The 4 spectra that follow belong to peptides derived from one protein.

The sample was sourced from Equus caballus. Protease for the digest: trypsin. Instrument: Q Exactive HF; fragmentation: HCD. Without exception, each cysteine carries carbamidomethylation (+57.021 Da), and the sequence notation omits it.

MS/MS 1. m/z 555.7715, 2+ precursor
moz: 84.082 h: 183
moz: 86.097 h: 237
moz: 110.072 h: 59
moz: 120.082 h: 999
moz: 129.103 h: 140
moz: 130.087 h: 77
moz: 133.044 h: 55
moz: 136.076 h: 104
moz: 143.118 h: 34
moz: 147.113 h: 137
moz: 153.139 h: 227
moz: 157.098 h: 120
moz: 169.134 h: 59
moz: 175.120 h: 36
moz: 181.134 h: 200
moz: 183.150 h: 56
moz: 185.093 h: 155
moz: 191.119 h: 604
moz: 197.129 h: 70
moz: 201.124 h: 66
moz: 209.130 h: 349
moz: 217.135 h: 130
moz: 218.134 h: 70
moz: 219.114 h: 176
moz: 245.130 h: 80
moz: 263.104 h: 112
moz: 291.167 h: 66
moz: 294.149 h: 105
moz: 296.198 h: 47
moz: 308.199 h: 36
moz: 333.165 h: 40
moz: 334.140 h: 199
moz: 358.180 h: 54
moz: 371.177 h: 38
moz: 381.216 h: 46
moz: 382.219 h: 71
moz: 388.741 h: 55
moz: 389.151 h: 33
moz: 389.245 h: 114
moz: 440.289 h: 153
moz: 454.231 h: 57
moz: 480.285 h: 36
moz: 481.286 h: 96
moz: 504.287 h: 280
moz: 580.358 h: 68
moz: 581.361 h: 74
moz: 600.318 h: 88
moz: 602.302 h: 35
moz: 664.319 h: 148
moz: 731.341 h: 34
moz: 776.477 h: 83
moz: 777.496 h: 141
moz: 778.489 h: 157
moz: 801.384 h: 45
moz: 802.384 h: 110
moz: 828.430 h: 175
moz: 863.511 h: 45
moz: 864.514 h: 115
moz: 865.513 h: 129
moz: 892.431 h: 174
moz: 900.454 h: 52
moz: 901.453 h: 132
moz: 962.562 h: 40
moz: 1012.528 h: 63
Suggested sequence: AFDLCPLM(+15.99)K
Estimated confidence: 99%
Peak assignments: immonium K-NH3 84.082 | immonium L/I 86.097 | immonium F 120.082 | y1-H2O 129.103 | y1-NH3 130.087 | immonium C(cam) 133.044 | y1 147.113 | a2 191.119 | b2 219.114 | y2 294.149 | b3 334.140 | internal PLM(+15.99) 358.180 | internal LCP 371.177 | internal DLC 389.151 | y4-CH4SO 440.289 | y4 504.287 | y5-CH4SO 600.318 | y5 664.319 | y7-CH4SO 828.430 | y7 892.431

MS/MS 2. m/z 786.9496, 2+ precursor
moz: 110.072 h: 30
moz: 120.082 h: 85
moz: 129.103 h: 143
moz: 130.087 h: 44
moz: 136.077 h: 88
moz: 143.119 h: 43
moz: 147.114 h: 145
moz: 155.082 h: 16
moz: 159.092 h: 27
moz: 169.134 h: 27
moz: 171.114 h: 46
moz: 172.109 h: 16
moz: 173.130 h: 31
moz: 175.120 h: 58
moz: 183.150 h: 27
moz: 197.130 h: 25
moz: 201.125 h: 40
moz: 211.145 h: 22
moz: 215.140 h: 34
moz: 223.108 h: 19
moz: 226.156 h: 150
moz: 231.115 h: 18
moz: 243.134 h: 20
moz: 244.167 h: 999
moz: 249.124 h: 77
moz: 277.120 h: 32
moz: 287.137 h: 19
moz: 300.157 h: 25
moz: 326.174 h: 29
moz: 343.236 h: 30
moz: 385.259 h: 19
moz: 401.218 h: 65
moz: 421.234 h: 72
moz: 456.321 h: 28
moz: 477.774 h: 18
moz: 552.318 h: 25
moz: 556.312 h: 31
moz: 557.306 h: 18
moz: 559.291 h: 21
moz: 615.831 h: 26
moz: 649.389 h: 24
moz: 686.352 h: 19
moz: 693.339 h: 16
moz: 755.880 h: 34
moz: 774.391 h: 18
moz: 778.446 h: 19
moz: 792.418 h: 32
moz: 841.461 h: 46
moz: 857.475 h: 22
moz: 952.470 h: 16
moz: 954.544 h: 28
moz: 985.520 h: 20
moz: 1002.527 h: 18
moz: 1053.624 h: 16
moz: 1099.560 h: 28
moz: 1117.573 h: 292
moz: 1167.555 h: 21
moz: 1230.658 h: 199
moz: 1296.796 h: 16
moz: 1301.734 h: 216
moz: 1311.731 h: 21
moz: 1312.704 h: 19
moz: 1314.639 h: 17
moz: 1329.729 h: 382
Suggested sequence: EFPYRVPLDLVPK
Estimated confidence: 99%
Peak assignments: immonium F 120.082 | y1-H2O 129.103 | y1-NH3 130.087 | immonium Y 136.077 | y1 147.114 | internal VP-CO 169.134 | internal PL-CO 183.150 | internal VP 197.130 | internal PL 211.145 | y2-H2O 226.156 | y2 244.167 | a2 249.124 | b2 277.120 | internal PLD 326.174 | y3 343.236 | y4 456.321 | b9^2+ 559.291 | b10^2+ 615.831 | b5 693.339 | b6-H2O 774.391 | b8-NH3 985.520 | b9-H2O 1099.560 | b9 1117.573 | b10 1230.658 | a11 1301.734 | b11-NH3 1312.704 | b11 1329.729

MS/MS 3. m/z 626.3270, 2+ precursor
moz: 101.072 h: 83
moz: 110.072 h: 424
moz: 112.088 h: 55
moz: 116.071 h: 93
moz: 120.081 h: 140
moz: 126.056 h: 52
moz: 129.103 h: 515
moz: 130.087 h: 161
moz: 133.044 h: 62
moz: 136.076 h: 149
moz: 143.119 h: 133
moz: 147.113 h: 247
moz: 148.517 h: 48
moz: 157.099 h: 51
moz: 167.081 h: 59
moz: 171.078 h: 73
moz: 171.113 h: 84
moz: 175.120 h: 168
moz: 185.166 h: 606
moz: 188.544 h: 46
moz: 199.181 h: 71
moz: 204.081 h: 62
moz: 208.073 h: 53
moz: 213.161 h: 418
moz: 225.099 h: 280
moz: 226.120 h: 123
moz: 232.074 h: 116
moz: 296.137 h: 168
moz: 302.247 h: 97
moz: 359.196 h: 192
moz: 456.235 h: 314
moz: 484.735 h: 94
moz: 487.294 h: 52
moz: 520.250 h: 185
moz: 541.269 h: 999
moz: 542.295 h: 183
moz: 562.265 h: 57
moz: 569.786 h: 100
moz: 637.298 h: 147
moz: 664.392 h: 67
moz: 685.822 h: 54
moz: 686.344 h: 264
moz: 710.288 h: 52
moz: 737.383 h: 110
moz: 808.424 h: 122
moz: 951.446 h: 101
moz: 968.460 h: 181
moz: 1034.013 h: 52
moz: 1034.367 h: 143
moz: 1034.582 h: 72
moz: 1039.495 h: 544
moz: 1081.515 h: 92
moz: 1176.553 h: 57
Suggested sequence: IVACASYKPDK
Estimated confidence: 99%
Peak assignments: y1-H2O 129.103 | y1-NH3 130.087 | immonium C(cam) 133.044 | immonium Y 136.076 | y1 147.113 | a2 185.166 | b2 213.161 | y3 359.196 | y8^2+ 484.735 | y4 487.294 | y9^2+ 520.250 | y10^2+ 569.786 | y6 737.383 | y7 808.424 | y8 968.460 | y9 1039.495

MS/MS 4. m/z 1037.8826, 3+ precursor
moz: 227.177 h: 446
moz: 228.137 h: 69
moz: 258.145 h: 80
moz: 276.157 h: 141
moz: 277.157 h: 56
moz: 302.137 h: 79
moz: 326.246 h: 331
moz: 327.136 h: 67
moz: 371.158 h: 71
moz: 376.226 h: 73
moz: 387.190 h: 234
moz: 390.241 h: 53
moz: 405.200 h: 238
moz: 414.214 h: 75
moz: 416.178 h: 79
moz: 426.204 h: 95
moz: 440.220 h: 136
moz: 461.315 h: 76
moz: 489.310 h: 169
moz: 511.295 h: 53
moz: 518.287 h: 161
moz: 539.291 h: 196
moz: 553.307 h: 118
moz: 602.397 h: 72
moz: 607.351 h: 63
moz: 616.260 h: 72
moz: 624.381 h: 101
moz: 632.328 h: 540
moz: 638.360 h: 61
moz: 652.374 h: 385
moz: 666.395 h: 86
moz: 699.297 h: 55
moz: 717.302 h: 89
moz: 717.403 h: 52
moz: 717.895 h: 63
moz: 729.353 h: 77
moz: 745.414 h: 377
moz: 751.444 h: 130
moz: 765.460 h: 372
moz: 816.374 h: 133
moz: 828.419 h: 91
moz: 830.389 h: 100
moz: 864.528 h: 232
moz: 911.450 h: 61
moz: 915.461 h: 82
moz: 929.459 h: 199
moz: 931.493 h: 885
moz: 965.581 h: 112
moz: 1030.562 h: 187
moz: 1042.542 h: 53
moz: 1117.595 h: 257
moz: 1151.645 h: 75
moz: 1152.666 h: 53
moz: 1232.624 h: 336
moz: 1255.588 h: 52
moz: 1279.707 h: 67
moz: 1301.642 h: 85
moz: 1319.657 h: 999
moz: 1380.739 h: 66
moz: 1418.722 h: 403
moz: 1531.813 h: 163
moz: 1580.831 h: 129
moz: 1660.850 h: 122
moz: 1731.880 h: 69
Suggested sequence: LLVYYIVTGEQTAELVSDSVWLNIEEK
Estimated confidence: 99%
Peak assignments: b2 227.177 | internal LN 228.137 | y2-H2O 258.145 | y2 276.157 | internal YI 277.157 | internal TAE 302.137 | b3 326.246 | internal YY 327.136 | internal LVY 376.226 | y3-H2O 387.190 | y3 405.200 | internal WLN 414.214 | internal TGEQ 416.178 | internal VYY 426.204 | internal YYI 440.220 | a4 461.315 | b4 489.310 | y4 518.287 | internal LVYY 539.291 | a5 624.381 | y5 632.328 | b5 652.374 | y6 745.414 | b6 765.460 | b7 864.528 | y7 931.493 | b8 965.581 | y8 1030.562 | y9 1117.595 | b10 1151.645 | y10 1232.624 | b11 1279.707 | y11-H2O 1301.642 | y11 1319.657 | b12 1380.739 | y12 1418.722 | y13 1531.813 | b14 1580.831 | y14 1660.850 | y15 1731.880

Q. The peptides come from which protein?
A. Complement C5 (C5, A0A9L0RMF3).